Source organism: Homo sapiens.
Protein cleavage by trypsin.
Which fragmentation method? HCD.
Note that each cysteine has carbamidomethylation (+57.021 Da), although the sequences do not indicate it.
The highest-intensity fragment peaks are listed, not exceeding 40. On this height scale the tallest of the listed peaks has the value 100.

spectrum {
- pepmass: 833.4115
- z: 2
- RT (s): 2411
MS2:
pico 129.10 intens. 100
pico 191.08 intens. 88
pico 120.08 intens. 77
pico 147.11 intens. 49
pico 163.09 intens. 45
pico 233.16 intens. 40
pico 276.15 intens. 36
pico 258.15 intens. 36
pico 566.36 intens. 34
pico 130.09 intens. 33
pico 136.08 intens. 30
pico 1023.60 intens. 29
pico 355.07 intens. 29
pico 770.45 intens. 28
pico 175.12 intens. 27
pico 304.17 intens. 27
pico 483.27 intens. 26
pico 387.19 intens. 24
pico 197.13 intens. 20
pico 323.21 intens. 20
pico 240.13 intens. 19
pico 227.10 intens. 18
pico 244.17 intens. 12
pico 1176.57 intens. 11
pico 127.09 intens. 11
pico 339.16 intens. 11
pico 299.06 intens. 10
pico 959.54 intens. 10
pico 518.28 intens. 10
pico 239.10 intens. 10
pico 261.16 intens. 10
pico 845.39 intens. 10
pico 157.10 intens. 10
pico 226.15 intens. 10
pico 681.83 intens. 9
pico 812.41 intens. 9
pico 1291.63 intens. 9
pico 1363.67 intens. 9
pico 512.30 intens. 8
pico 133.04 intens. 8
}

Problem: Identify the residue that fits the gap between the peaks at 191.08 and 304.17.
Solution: gap=113.09; residue=leucine or isoleucine (L/I); residue mass=113.08

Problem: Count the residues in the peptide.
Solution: Residue count: 14.

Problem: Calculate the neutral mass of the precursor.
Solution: Subtract 1.00728 from the m/z and multiply the result by 2: 1664.808 Da.

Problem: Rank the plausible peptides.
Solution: {"[Carbamyl]-FIADGCKEALLEEK": "very strong"}

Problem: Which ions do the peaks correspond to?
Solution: 120.08 is Imm-F, 129.10 is y_1-H2O, 130.09 is y_1-NH3, 133.04 is Imm-C(cam), 147.11 is y_1, 163.09 is a_1, 191.08 is b_1, 258.15 is y_2-H2O, 276.15 is y_2, 304.17 is b_2, 387.19 is y_3-H2O, 518.28 is y_4, 681.83 is y_12²⁺, 959.54 is y_8, 1291.63 is y_11